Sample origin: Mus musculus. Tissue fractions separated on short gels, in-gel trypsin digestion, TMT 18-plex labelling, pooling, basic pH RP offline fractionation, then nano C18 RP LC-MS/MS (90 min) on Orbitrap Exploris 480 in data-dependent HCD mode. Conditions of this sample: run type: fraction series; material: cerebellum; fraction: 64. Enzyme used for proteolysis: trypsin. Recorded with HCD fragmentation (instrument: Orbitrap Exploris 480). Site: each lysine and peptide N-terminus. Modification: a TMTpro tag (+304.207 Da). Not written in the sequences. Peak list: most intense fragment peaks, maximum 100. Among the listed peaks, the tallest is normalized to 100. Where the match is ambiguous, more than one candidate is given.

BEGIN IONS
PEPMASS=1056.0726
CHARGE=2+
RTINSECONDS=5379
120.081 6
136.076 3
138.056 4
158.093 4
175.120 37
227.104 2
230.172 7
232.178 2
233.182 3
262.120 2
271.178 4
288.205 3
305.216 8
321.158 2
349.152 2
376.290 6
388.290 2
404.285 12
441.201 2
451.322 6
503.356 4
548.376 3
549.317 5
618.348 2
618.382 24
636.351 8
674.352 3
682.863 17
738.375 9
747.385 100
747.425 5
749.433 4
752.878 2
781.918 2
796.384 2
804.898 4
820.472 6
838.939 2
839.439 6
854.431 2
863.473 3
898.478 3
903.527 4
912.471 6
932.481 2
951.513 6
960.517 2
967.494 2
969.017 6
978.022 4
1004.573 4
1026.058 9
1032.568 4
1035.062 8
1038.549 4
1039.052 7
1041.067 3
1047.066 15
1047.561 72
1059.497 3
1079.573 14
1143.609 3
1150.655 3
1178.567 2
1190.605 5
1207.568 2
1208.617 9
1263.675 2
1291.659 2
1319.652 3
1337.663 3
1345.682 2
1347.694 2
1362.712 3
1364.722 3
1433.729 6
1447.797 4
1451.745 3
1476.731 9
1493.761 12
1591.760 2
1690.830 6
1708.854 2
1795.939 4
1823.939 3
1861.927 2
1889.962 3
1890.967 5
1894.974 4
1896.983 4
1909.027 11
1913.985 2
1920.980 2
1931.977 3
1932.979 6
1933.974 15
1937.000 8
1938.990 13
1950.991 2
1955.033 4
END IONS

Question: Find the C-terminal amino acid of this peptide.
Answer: Arginine (R).

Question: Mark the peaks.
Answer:
120.08: imm. F
158.09: y1-NH3
175.12: y1
262.12: GGF internal
271.18: y2-NH3
288.21: y2
305.22: tag ion
349.15: SGGF internal
376.29: a1
404.29: b1
503.36: b2
549.32: y5
618.38: b3
636.35: y6
674.35: y12-NH3 2+
682.86: y12 2+
738.38: y13-H2O 2+
747.39: y13 2+
747.43: b4
749.43: y7
781.92: b11 2+
796.38: y14-NH3 2+
804.90: y14 2+
820.47: y8
838.94: b13 2+
854.43: y15 2+
903.53: b5
912.47: b14 2+
951.51: y9
969.02: b15 2+
1004.57: a6
1032.57: b6
1047.07: precursor-H2O 2+
1047.56: precursor-NH3 2+
1079.57: y10
1143.61: b7-NH3
1190.61: y11-H2O
1208.62: y11
1263.68: a8
1291.66: b8
1345.68: b9-NH3
1347.69: y12-NH3
1362.71: b9
1364.72: y12
1476.73: y13-NH3
1493.76: y13
1591.76: y14-NH3
1690.83: y15-NH3
1795.94: a14
1823.94: b14

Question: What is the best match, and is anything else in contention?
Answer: VVDEREQMAISGGFIR (very high)

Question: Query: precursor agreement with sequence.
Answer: The calculated value is m/z 1056.0656, and the resulting error is +6.7 ppm.

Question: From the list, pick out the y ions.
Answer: y1, y2, y5, y6, y7, y8, y9, y10, y11, y12, y13, y14 and y15.

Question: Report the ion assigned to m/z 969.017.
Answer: The signal at m/z 969.017 corresponds to b15 2+, namely the first 15 residues (VVDEREQMAISGGFI), charge 2+.